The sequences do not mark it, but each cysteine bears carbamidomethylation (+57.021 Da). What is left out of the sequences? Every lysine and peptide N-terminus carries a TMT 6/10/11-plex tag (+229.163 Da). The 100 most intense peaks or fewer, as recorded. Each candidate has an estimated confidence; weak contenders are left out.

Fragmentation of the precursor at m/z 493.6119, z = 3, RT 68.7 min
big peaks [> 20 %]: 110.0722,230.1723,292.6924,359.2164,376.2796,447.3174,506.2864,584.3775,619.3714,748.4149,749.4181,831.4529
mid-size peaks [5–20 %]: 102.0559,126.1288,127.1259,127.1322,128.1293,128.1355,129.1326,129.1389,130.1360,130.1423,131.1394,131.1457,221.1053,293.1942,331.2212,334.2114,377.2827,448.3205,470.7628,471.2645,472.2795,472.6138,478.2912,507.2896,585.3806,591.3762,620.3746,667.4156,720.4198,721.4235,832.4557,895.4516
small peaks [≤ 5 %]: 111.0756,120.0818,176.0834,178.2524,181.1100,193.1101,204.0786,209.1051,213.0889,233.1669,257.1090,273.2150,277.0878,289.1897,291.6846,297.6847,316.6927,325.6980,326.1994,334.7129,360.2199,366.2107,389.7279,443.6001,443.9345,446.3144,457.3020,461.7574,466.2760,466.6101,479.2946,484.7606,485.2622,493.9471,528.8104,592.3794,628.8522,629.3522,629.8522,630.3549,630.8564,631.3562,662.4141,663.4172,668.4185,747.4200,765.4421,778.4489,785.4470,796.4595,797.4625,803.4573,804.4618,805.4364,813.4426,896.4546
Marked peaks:
- 447.3174: y2
- 748.4149: b4
- 506.2864: b2
- 110.0722: H immonium
- 376.2796: y1
- 619.3714: b3
- 749.4181: b4 isotope
- 831.4529: b5-CH4SO
- 292.6924: y3^2
- 359.2164: b1
- 584.3775: y3
- 230.1723: cleaved tag
- 448.3205: y2 isotope
- 472.6138: precursor-CH4SO^3 isotope
- 130.1360: reporter ion
- 832.4557: b5-CH4SO isotope
- 720.4198: a4
- 130.1423: reporter ion
- 131.1394: reporter ion
- 620.3746: b3 isotope
- 478.2912: a2
- 507.2896: b2 isotope
- 472.2795: precursor-CH4SO^3
- 591.3762: a3
- 131.1457: reporter ion
- 129.1389: reporter ion
- 127.1322: reporter ion
- 129.1326: reporter ion
- 127.1259: reporter ion
- 128.1293: reporter ion
- 128.1355: reporter ion
- 126.1288: reporter ion
- 293.1942: y3^2 isotope
- 667.4156: y4-CH4SO
- 334.2114: y4-CH4SO^2
- 895.4516: b5
- 377.2827: y1 isotope
- 585.3806: y3 isotope
- 102.0559: E immonium
- 721.4235: a4 isotope
- 331.2212: a1
- 896.4546: b5 isotope
- 209.1051: int HA
- 592.3794: a3 isotope
- 120.0818: F immonium
- 796.4595: y5-CH4SO
- 668.4185: y4-CH4SO isotope
- 181.1100: int HA-CO
- 111.0756: H immonium isotope
- 360.2199: b1 isotope
- 334.7129: y4-CH4SO^2 isotope
- 479.2946: a2 isotope
- 366.2107: y4^2
- 277.0878: int EM[Oxidation]
- 797.4625: y5-CH4SO isotope
Call: EFLEM[Oxidation]HAK, secure, 99%
Monoisotopic mass: 1477.8005 Da | Bond coverage: 7 of 7 | Organism: Desulfitobacterium hafniense | Precursor neutral mass: 1477.814 Da | Stretches of unproven order: none

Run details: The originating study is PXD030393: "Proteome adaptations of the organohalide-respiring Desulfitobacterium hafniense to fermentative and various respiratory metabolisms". The sample was obtained from Desulfitobacterium hafniense DCB-2. The sample: strain: DCB-2; material: cells; extract: OFF-Gel peptide fraction; fraction: 05. The digestion used trypsin. For these measurements the instrument was Orbitrap Fusion Lumos and fragmentation was done by HCD.